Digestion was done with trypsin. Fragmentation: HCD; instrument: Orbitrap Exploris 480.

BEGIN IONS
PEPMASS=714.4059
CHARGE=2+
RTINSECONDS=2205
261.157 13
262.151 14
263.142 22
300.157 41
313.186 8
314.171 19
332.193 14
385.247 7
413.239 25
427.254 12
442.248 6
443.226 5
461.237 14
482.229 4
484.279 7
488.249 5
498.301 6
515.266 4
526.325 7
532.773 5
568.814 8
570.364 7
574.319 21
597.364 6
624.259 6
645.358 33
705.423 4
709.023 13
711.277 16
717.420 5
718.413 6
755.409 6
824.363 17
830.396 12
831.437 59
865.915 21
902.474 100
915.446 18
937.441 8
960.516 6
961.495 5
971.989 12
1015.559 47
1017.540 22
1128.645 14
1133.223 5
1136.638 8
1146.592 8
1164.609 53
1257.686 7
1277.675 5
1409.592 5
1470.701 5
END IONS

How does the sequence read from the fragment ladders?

The neutral mass of the precursor (m/z 714.4059, 2+) is 1426.797 Da.

The y series is read from the C-terminus and starts from water plus a proton (19.018):
y 261.157: +242.139 = maybe E + L/I, or K + N; order not shown
y 332.193: +71.036 = A
y 461.237: +129.044 = E
y 574.319: +113.082 = L/I
y 645.358: +71.039 = A
y 831.437: +186.079 = W
y 902.474: +71.037 = A
y 1015.559: +113.085 = L/I
y 1128.645: +113.086 = L/I
y 1257.686: +129.041 = E
Step from the last y ion to MH+: 170.12 = maybe A + V, or G + L/I; order not shown

b series, N-terminal residue first, counted from a proton (1.007):
b 300.157: +299.150 = maybe L/I + W; order not shown
b 413.239: +113.082 = L/I
b 526.325: +113.086 = L/I
b 597.364: +71.039 = A

Sequence with mass gaps: <170.12>ELLAWALEA<242.139>. L = Leu or Ile.

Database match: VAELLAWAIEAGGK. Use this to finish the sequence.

Gap 170.12 -> VA (170.106)
Gap 242.139 -> GGK (242.138)
Total: 1426.782 Da calculated, 1426.797 Da from the precursor.

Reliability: high
Peak identities:
* 261.157 = y3
* 300.157 = b3
* 314.171 = AEL internal
* 332.193 = y4
* 385.247 = a4
* 413.239 = b4
* 427.254 = AELL internal
* 442.248 = LAWA internal
* 443.226 = y5-H2O
* 461.237 = y5
* 526.325 = b5
* 574.319 = y6
* 597.364 = b6
* 645.358 = y7
* 831.437 = y8
* 902.474 = y9
* 1015.559 = y10
* 1128.645 = y11
* 1257.686 = y12